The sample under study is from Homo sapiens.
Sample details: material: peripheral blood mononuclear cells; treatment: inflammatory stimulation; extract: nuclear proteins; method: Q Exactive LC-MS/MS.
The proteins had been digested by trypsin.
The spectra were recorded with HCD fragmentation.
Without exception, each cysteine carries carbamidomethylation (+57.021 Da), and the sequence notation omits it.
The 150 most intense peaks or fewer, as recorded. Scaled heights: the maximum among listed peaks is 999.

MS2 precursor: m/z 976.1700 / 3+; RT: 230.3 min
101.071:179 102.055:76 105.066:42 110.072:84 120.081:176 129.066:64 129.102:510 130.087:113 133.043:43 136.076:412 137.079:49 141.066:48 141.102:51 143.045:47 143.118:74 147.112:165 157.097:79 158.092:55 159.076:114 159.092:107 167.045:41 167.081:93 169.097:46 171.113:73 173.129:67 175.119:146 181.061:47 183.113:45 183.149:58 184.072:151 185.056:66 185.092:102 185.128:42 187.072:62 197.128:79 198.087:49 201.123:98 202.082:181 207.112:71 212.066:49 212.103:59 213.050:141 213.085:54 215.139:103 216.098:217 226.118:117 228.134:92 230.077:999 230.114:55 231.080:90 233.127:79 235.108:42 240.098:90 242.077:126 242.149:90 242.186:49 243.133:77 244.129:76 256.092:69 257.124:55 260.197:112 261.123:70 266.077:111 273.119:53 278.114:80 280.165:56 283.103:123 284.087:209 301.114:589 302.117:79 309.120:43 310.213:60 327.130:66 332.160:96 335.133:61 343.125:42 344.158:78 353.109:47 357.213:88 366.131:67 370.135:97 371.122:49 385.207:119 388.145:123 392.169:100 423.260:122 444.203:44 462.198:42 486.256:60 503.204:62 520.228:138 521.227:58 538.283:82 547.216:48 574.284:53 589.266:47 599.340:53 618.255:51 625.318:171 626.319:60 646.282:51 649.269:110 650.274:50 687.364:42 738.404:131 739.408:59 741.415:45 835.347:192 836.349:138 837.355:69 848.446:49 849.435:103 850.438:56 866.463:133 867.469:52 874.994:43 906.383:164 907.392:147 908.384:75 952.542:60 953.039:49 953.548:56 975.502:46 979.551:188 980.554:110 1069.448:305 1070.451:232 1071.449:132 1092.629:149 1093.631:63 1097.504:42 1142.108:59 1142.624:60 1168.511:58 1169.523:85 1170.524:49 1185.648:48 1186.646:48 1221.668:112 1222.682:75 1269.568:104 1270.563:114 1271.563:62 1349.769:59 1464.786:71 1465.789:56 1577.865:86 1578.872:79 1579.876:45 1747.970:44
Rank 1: NDASQQTNYGVAVLDKEIIQLSDYLK selected as M+1
Chance of being right: 0.85
PTMs: none
Theoretical neutral mass: 2924.4767 Da
Share of listed intensity explained: 58%
Peaks accounted for:
- 101.07: immonium Q
- 102.06: immonium E
- 129.10: y1-H2O
- 130.09: y1-NH3
- 136.08: immonium Y
- 137.08: immonium Y iso1
- 141.07: internal AS-H2O
- 143.12: internal VA-CO
- 147.11: y1
- 157.10: internal GV
- 159.08: internal AS
- 171.11: internal VA
- 173.13: internal LS-CO
- 183.11: internal LS-H2O
- 187.07: internal DA
- 198.09: internal SQ-H2O
- 201.12: internal LS
- 202.08: a2
- 212.07: b2-H2O
- 212.10: internal QT-H2O
- 213.05: b2-NH3
- 215.14: internal EI-CO
- 216.10: internal SQ
- 228.13: internal GVA
- 230.08: b2
- 230.11: internal QT
- 231.08: b2 iso1
- 242.15: internal IQ
- 242.19: y2-H2O
- 243.13: internal EI
- 244.13: internal DK
- 257.12: internal QQ
- 260.20: y2
- 273.12: a3
- 278.11: internal NY
- 283.10: b3-H2O
- 284.09: b3-NH3
- 301.11: b3
- 302.12: b3 iso1
- 335.13: internal NYG
- 344.16: internal SQQ
- 357.21: internal LDK
- 366.13: internal SDY
- 370.14: b4-H2O
- 371.12: b4-NH3
- 388.15: b4
- 423.26: y3
- 486.26: internal LDKE
- 538.28: y4
- 625.32: y5
- 626.32: y5 iso1
- 738.40: y6
- 739.41: y6 iso1
- 848.45: y7-H2O
- 849.44: y7-NH3
- 850.44: y7-NH3 iso1
- 866.46: y7
- 867.47: y7 iso1
- 952.54: y17(2+)
- 953.04: y17(2+) iso1
- 953.55: y17(2+) iso2
- 979.55: y8
- 980.55: y8 iso1
- 1092.63: y9
- 1093.63: y9 iso1
- 1221.67: y10
- 1349.77: y11
- 1464.79: y12
- 1465.79: y12 iso1
- 1577.87: y13
- 1578.87: y13 iso1
- 1579.88: y13 iso2
- 1747.97: y15